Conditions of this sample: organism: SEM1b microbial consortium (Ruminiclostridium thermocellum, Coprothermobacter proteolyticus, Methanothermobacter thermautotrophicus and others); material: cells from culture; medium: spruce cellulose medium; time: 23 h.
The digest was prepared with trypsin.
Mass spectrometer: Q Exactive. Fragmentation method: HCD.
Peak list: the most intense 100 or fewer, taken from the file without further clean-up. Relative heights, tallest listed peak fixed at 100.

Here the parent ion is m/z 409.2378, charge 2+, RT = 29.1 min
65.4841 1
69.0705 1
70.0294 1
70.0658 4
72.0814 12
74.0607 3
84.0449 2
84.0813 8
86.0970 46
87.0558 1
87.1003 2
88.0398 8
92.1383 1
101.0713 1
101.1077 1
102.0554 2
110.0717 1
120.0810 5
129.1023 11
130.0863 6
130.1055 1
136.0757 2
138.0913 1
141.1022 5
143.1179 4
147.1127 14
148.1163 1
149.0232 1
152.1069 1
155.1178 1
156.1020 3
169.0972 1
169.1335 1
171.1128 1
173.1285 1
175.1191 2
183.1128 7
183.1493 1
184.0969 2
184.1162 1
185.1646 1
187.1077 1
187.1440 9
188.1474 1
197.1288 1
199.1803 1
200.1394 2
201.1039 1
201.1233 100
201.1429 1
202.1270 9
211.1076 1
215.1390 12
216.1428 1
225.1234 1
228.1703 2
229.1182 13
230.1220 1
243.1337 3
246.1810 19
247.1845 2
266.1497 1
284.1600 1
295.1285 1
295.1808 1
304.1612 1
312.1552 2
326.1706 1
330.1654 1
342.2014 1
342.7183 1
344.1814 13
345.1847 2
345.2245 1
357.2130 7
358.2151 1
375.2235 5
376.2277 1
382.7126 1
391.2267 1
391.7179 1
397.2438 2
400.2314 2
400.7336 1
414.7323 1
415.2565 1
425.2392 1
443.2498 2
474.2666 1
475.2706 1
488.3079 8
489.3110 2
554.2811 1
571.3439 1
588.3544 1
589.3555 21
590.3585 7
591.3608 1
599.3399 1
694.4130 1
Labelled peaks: 72.0814 imm. V, 74.0607 imm. T, 84.0449 imm. E-H2O, 84.0813 imm. K-NH3, 86.0970 imm. L/I, 87.1003 imm. L/I isotope, 88.0398 a1+, 101.1077 imm. K, 102.0554 imm. E, 129.1023 y1-H2O+, 130.0863 y1-NH3+, 130.1055 y1-H2O+ isotope, 147.1127 y1+, 148.1163 y1+ isotope, 187.1440 internal LT-CO, 188.1474 internal LT-CO isotope, 197.1288 internal LT-H2O, 201.1233 a2+, 202.1270 a2+ isotope, 211.1076 b2-H2O+, 215.1390 internal LT, 216.1428 internal LT isotope, 225.1234 internal LE-H2O, 228.1703 y2-H2O+, 229.1182 b2+, 230.1220 b2+ isotope, 243.1337 internal LE, 246.1810 y2+, 247.1845 y2+ isotope, 295.1808 y5++, 312.1552 b3-H2O+, 326.1706 internal TLE-H2O, 330.1654 b3+, 342.2014 internal LEV, 342.7183 y6-H2O++, 344.1814 internal TLE, 345.1847 internal TLE isotope, 357.2130 y3-H2O+, 358.2151 y3-H2O+ isotope, 375.2235 y3+, 376.2277 y3+ isotope, 400.2314 parent-H2O++, 400.7336 parent-H2O++ isotope, 415.2565 a4+, 425.2392 b4-H2O+, 443.2498 b4+, 488.3079 y4+, 489.3110 y4+ isotope, 554.2811 b5-H2O+, 571.3439 y5-H2O+, 589.3555 y5+, 590.3585 y5+ isotope, 591.3608 y5+ 2nd isotope
Likeliest peptide: DLTLEVK 98%
Elemental formula: C36H64N8O13
Precursor error: +2.2 ppm
Backbone bonds with an ion: 5 of 6
Protein's organism: Coprothermobacter proteolyticus
Stretches of unproven order: D1-L2